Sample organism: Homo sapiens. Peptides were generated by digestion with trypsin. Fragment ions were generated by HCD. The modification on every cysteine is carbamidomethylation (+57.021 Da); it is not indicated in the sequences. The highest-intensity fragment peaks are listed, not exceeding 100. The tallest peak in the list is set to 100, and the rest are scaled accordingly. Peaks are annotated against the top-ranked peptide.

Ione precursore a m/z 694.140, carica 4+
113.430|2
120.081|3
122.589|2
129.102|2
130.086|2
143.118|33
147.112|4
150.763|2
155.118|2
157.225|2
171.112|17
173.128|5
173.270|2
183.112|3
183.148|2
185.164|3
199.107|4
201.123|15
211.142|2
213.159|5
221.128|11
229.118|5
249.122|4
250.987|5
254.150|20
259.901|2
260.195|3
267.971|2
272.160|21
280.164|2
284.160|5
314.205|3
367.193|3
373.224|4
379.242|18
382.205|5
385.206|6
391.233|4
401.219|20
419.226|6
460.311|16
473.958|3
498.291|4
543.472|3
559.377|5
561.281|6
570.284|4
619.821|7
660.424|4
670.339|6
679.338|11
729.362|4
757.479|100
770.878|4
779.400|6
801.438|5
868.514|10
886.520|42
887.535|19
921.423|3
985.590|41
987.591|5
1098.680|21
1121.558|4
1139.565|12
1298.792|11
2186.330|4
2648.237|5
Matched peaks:
* 147.112 = y1 +K
* 260.195 = y2 +I
* 460.311 = y4 +SL
* 559.377 = y5 +V
* 660.424 = y6 +T
* 757.479 = y7 +P
* 379.242 = y7^2+
* 886.520 = y8 +E
* 985.590 = y9 +V
* 1098.680 = y10 +L
* 1298.792 = y12 +TV
* 171.112 = b2 +AV
* 272.160 = b3 +T
* 419.226 = b4 +F
* 129.102 = y1-H2O
* 130.086 = y1-NH3
* 868.514 = y8-H2O
* 254.150 = b3-H2O
* 401.219 = b4-H2O
* 143.118 = a2
* 391.233 = a4
* 173.128 = VT-CO internal
* 183.112 = VT-H2O internal
* 183.148 = PL-CO internal
* 185.164 = VL-CO internal
* 199.107 = PT internal
* 201.123 = VT internal
* 211.142 = PL internal
* 213.159 = VL internal
* 221.128 = TF-CO internal
* 229.118 = VE internal
* 249.122 = TF internal
* 314.205 = TVL internal
* 382.205 = PLGN internal
* 385.206 = PTVS internal
* 498.291 = PTVSL internal
* 120.081 = immonium F
Proposed peptides:
* AVTFPLGNAQSSTTVTVLVEPTVSLIK with an M+1 precursor 0.90
Mods: none | Formula: C125H210N30O40 | Monoisotopic mass: 2771.5321 Da | Explained intensity: 77% | Bond coverage: 13 of 26 | Species: Homo sapiens | Order not fixed by the main ion series: A1-V2, P5-V15, T16-V17, S24-L25